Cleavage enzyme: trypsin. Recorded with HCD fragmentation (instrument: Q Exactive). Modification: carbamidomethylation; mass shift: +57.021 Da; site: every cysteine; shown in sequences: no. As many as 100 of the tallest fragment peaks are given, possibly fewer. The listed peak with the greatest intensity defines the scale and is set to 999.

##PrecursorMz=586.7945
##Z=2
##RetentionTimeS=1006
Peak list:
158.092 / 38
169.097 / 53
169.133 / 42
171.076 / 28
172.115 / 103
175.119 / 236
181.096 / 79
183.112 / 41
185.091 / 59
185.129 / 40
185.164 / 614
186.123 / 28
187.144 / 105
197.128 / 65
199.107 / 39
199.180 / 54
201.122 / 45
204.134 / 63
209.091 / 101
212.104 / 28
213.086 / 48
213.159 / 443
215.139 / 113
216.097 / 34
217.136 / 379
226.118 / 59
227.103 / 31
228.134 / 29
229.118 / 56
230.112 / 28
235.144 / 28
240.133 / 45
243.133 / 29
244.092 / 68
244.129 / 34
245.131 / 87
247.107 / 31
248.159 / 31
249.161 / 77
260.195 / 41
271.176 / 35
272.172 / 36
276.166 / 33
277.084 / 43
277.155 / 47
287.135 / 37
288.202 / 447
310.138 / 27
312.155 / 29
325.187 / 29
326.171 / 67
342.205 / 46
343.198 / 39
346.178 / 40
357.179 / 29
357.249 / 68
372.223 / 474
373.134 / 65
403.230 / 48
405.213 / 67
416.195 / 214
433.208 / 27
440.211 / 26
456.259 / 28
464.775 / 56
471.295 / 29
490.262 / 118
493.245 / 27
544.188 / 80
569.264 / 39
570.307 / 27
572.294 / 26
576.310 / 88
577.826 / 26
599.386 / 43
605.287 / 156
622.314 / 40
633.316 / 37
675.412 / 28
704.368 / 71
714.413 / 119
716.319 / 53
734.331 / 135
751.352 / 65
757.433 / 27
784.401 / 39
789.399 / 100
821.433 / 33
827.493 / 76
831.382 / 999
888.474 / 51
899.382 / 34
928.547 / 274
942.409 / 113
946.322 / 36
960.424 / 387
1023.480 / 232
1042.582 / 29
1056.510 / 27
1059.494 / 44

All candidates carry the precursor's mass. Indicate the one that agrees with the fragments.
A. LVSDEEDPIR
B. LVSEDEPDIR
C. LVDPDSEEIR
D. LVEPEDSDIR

LVEPEDSDIR, option D. Series b and y, matched ions: 5 for A, 6 for B, 6 for C and 12 for D.

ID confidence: almost certain, 99%
Labelled peaks: 158.092 (y1-17), 175.119 (y1), 185.164 (a2), 199.107 (internal EP-28), 201.122 (internal VE-28), 209.091 (internal EP-18), 213.159 (b2), 227.103 (internal EP), 229.118 (internal VE), 271.176 (y2-17), 288.202 (y2), 326.171 (internal VEP), 342.205 (b3), 403.230 (y3), 416.195 (y7^2), 490.262 (y4), 544.188 (internal PEDSD), 605.287 (y5), 716.319 (y6-18), 734.331 (y6), 831.382 (y7), 942.409 (y8-18), 960.424 (y8), 1059.494 (y9)